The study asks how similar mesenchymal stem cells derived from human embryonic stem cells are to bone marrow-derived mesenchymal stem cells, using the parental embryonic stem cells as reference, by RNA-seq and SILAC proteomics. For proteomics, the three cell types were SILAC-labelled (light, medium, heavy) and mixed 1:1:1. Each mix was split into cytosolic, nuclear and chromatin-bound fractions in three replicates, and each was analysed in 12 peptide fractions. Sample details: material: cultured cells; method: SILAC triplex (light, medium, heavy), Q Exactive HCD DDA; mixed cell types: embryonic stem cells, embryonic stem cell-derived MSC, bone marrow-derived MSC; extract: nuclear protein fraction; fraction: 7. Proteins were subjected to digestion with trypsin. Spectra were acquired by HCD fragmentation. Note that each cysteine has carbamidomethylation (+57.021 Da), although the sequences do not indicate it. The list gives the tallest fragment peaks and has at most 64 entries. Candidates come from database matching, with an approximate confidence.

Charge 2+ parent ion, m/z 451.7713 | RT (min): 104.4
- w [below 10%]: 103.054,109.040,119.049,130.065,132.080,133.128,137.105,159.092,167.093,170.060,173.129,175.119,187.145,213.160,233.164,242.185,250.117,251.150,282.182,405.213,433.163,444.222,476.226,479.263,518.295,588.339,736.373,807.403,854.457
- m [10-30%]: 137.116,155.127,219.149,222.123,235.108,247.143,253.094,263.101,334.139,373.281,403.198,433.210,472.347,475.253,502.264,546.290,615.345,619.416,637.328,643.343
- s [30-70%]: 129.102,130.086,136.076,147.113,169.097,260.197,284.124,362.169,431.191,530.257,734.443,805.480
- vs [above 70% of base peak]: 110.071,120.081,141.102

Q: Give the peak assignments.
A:
y1 +K: 147.113
y2 +L: 260.197
y3 +L: 373.281
y4 +V: 472.347
y5 +F: 619.416
y6 +D: 734.443
y7 +A: 805.480
b2 +PA: 169.097
b3 +D: 284.124
b4 +F: 431.191
b5 +V: 530.257
b6 +L: 643.343
y1-H2O: 129.102
y1-NH3: 130.086
y2-H2O: 242.185
a2: 141.102
a4: 403.198
a5: 502.264
a6: 615.345
VL internal: 213.160
FV-CO internal: 219.149
DF-CO internal: 235.108
FV internal: 247.143
DF internal: 263.101
ADF internal: 334.139
DFV internal: 362.169
ADFV internal: 433.210
DFVL internal: 475.253
imm(F): 120.081

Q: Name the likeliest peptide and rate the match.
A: PADFVLLK, near certain, 99%

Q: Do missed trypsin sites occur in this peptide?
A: No site was missed.

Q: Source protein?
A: Misshapen-like kinase 1 (MINK1, Q8N4C8), residues 799 to 806.

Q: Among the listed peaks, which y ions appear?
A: y1, y2, y3, y4, y5, y6 and y7.